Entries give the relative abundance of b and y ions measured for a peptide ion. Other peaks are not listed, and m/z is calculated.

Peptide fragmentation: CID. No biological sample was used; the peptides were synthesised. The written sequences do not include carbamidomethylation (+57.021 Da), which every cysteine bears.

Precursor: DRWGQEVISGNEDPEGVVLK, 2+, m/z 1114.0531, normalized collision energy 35
  359.265 [31] = y3
  458.215 [9] = b3
  458.334 [9] = y4
  515.236 [81] = b4
  515.355 [81] = y5
  550.285 [5] = y10 2+
  622.312 [3] = y12 2+
  643.295 [24] = b5
  644.398 [14] = y6
  686.318 [3] = b12 2+
  728.388 [6] = y14 2+
  741.451 [807] = y7
  772.337 [76] = b6
  792.358 [3] = b14 2+
  856.477 [51] = y8
  856.879 [51] = b15 2+
  871.406 [97] = b7
  885.390 [57] = b16 2+
  885.449 [57] = y17 2+
  934.924 [35] = b17 2+
  978.489 [3] = y18 2+
  984.458 [230] = b18 2+
  984.490 [230] = b8
  985.520 [116] = y9
  1041.000 [15] = b19 2+
  1056.540 [531] = y19 2+
  1071.522 [57] = b9
  1099.563 [13] = y10
  1128.543 [20] = b10
  1156.584 [35] = y11
  1242.586 [30] = b11
  1243.616 [106] = y12
  1356.701 [46] = y13
  1371.629 [201] = b12
  1455.769 [28] = y14
  1486.656 [999] = b13
  1583.708 [5] = b14
  1584.812 [9] = y15
  1712.751 [54] = b15
  1712.870 [54] = y16
  1769.773 [17] = b16
  1769.892 [17] = y17
  1868.841 [42] = b17
  1955.971 [5] = y18
  1967.909 [37] = b18

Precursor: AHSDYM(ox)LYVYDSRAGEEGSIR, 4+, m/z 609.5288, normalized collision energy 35
  175.119 [12] = y1
  188.121 [1] = y3 2+
  206.085 [2] = b4 2+
  209.103 [10] = b2
  216.632 [6] = y4 2+
  281.153 [6] = y5 2+
  288.203 [9] = y2
  296.135 [7] = b3
  325.505 [8] = y9 3+
  354.516 [6] = y10 3+
  361.134 [34] = b6 2+
  374.185 [21] = y7 2+
  375.235 [21] = y3
  392.858 [8] = y11 3+
  409.704 [21] = y8 2+
  417.676 [147] = b7 2+
  432.257 [65] = y4
  447.213 [97] = y12 3+
  480.236 [145] = y13 3+
  487.754 [46] = y9 2+
  499.208 [496] = b8 2+
  531.270 [65] = y10 2+
  539.905 [51] = b13 3+
  548.742 [519] = b9 2+
  561.299 [75] = y5
  563.584 [61] = b14 3+
  572.285 [72] = y15 3+
  574.226 [52] = b5
  582.591 [76] = b15 3+
  588.784 [223] = y11 2+
  621.297 [41] = y16 3+
  625.605 [23] = b16 3+
  630.274 [71] = b10 2+
  670.315 [999] = y12 2+
  675.651 [36] = y17 3+
  687.627 [33] = b18 3+
  687.787 [33] = b11 2+
  690.342 [53] = y6
  716.637 [32] = b19 3+
  719.850 [700] = y13 2+
  721.261 [253] = b6
  731.303 [37] = b12 2+
  743.004 [28] = y19 3+
  747.363 [50] = y7
  754.332 [19] = b20 3+
  788.690 [37] = y20 3+
  801.381 [240] = y14 2+
  818.400 [18] = y8
  834.345 [134] = b7
  844.872 [20] = b14 2+
  857.923 [59] = y15 2+
  873.383 [19] = b15 2+
  931.441 [5] = y16 2+
  937.904 [11] = b16 2+
  974.501 [10] = y9
  997.408 [79] = b8
  1002.426 [9] = b17 2+
  1012.973 [3] = y17 2+
  1030.936 [2] = b18 2+
  1070.486 [2] = y18 2+
  1074.452 [2] = b19 2+
  1096.477 [40] = b9
  1130.994 [2] = b20 2+
  1339.624 [1] = y12

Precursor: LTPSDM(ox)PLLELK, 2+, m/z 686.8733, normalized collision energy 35
  215.139 [13] = b2
  260.197 [8] = y2
  312.192 [3] = b3
  389.239 [8] = y3
  399.224 [6] = b4
  430.252 [2] = y7 2+
  487.765 [3] = y8 2+
  502.324 [14] = y4
  514.251 [21] = b5
  531.281 [14] = y9 2+
  579.807 [999] = y10 2+
  615.408 [75] = y5
  630.331 [41] = y11 2+
  661.286 [4] = b6
  712.460 [17] = y6
  758.339 [5] = b7
  859.496 [66] = y7
  871.423 [9] = b8
  974.523 [7] = y8
  984.507 [15] = b9
  1061.555 [10] = y9
  1113.550 [20] = b10
  1158.608 [69] = y10
  1226.634 [11] = b11
  1259.655 [4] = y11

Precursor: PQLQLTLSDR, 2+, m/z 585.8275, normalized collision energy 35
  175.119 [35] = y1
  226.119 [371] = b2
  290.146 [24] = y2
  296.158 [2] = y5 2+
  339.203 [185] = b3
  377.178 [144] = y3
  416.730 [5] = y7 2+
  467.261 [143] = b4
  473.272 [10] = y8 2+
  490.262 [158] = y4
  537.301 [24] = y9 2+
  580.345 [18] = b5
  591.310 [184] = y5
  681.393 [40] = b6
  704.394 [385] = y6
  794.477 [37] = b7
  832.452 [488] = y7
  881.509 [12] = b8
  945.536 [999] = y8
  996.536 [69] = b9
  1073.595 [67] = y9

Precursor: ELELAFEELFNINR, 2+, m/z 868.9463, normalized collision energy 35
  289.162 [278] = y2
  372.177 [54] = b3
  402.246 [143] = y3
  485.261 [30] = b4
  516.289 [999] = y4
  517.767 [58] = y8 2+
  556.298 [192] = b5
  591.301 [66] = y9 2+
  663.357 [671] = y5
  703.366 [160] = b6
  747.883 [119] = y12 2+
  776.441 [214] = y6
  804.425 [353] = y13 2+
  832.409 [197] = b7
  905.484 [346] = y7
  961.451 [242] = b8
  1034.526 [254] = y8
  1074.535 [372] = b9
  1181.595 [781] = y9
  1221.604 [631] = b10
  1252.632 [163] = y10
  1335.647 [276] = b11
  1365.716 [33] = y11
  1448.731 [537] = b12
  1494.759 [71] = y12
  1562.774 [133] = b13

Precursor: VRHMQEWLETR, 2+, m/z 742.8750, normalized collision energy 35
  256.177 [65] = b2
  276.167 [363] = y2
  391.192 [13] = b6 2+
  393.236 [10] = b3
  405.209 [31] = y3
  417.211 [10] = y6 2+
  481.241 [8] = y7 2+
  484.232 [60] = b7 2+
  518.293 [57] = y4
  524.276 [41] = b4
  540.774 [67] = b8 2+
  605.295 [54] = b9 2+
  615.290 [200] = y9 2+
  652.335 [88] = b5
  655.819 [56] = b10 2+
  693.341 [55] = y10 2+
  704.373 [396] = y5
  781.377 [322] = b6
  833.415 [66] = y6
  961.474 [165] = y7
  967.457 [94] = b7
  1080.541 [140] = b8
  1092.514 [183] = y8
  1209.583 [999] = b9
  1229.573 [526] = y9
  1310.631 [66] = b10

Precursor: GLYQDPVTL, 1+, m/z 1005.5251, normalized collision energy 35
  332.218 [2] = y3
  334.176 [7] = b3
  429.271 [375] = y4
  462.235 [12] = b4
  544.298 [138] = y5
  577.262 [131] = b5
  672.356 [87] = y6
  674.314 [17] = b6
  773.383 [756] = b7
  835.420 [128] = y7
  874.430 [999] = b8
  948.504 [2] = y8

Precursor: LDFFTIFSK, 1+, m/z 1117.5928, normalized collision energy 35
  376.187 [69] = b3
  381.213 [183] = y3
  494.297 [170] = y4
  523.255 [36] = b4
  595.345 [207] = y5
  624.303 [144] = b5
  737.387 [179] = b6
  742.413 [100] = y6
  884.455 [71] = b7
  889.482 [999] = y7
  971.487 [53] = b8
  1004.509 [37] = y8

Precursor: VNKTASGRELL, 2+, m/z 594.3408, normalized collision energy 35
  214.119 [69] = b2
  245.186 [16] = y2
  301.169 [8] = b6 2+
  342.214 [127] = b3
  374.229 [4] = y3
  423.738 [1] = y8 2+
  443.261 [182] = b4
  472.251 [90] = b9 2+
  487.785 [503] = y9 2+
  514.298 [159] = b5
  528.793 [450] = b10 2+
  530.330 [31] = y4
  544.807 [224] = y10 2+
  587.351 [189] = y5
  601.330 [12] = b6
  658.352 [7] = b7
  674.383 [332] = y6
  745.420 [602] = y7
  814.453 [33] = b8
  846.468 [999] = y8
  943.496 [27] = b9
  974.563 [117] = y9
  1056.580 [5] = b10
  1088.606 [6] = y10

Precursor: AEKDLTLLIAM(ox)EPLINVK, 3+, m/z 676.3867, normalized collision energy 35
  201.087 [15] = b2
  237.158 [1] = y4 2+
  246.181 [91] = y2
  279.150 [1] = b5 2+
  329.182 [41] = b3
  342.226 [139] = y6 2+
  360.224 [603] = y3
  386.216 [18] = b7 2+
  406.747 [41] = y7 2+
  442.758 [208] = b8 2+
  444.209 [33] = b4
  473.308 [180] = y4
  480.265 [278] = y8 2+
  499.300 [255] = b9 2+
  515.784 [447] = y9 2+
  534.819 [388] = b10 2+
  557.293 [122] = b5
  572.326 [616] = y10 2+
  586.392 [56] = y5
  608.336 [330] = b11 2+
  628.868 [295] = y11 2+
  658.341 [245] = b6
  672.858 [3] = b12 2+
  683.445 [999] = y6
  685.410 [87] = y12 2+
  721.384 [99] = b13 2+
  735.934 [83] = y13 2+
  771.425 [385] = b7
  777.926 [406] = b14 2+
  812.488 [669] = y7
  834.468 [783] = b15 2+
  849.989 [12] = y15 2+
  884.509 [998] = b8
  914.037 [47] = y16 2+
  959.523 [790] = y8
  978.558 [2] = y17 2+
  997.593 [592] = b9
  1030.560 [634] = y9
  1068.630 [183] = b10
  1143.644 [101] = y10
  1215.665 [41] = b11
  1256.728 [2] = y11
  1344.708 [57] = b12
  1369.812 [3] = y12
  1441.761 [1] = b13
  1554.845 [1] = b14

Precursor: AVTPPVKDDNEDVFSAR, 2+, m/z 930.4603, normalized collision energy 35
  272.160 [1] = b3
  333.188 [4] = y3
  369.213 [1] = b4
  404.732 [1] = b8 2+
  462.245 [2] = b9 2+
  466.266 [1] = b5
  469.222 [1] = y8 2+
  480.257 [13] = y4
  519.267 [5] = b10 2+
  565.334 [6] = b6
  579.325 [101] = y5
  583.788 [1] = b11 2+
  584.249 [1] = y10 2+
  641.302 [2] = b12 2+
  648.297 [13] = y11 2+
  693.429 [3] = b7
  694.352 [20] = y6
  697.831 [9] = y12 2+
  746.357 [45] = y13 2+
  794.884 [999] = y14 2+
  807.886 [2] = b15 2+
  808.456 [18] = b8
  823.394 [29] = y7
  843.404 [1] = b16 2+
  845.408 [142] = y15 2+
  923.483 [3] = b9
  937.437 [44] = y8
  1037.526 [3] = b10
  1052.464 [46] = y9
  1166.569 [7] = b11
  1167.491 [89] = y10
  1281.596 [45] = b12
  1295.586 [60] = y11
  1380.664 [14] = b13
  1394.655 [18] = y12
  1491.707 [53] = y13
  1527.733 [3] = b14
  1588.760 [38] = y14
  1614.765 [1] = b15
  1685.802 [2] = b16
  1689.808 [3] = y15
  1788.876 [1] = y16

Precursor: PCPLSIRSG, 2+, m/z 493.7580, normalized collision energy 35
  163.071 [1] = y2
  258.091 [391] = b2
  260.148 [1] = y5 2+
  316.690 [1] = y6 2+
  319.172 [12] = y3
  355.143 [3] = b3
  365.216 [26] = y7 2+
  412.726 [30] = b7 2+
  432.257 [13] = y4
  445.232 [88] = y8 2+
  456.242 [8] = b8 2+
  468.228 [19] = b4
  519.289 [39] = y5
  555.260 [4] = b5
  632.373 [12] = y6
  668.344 [2] = b6
  729.425 [999] = y7
  824.445 [1] = b7
  889.456 [10] = y8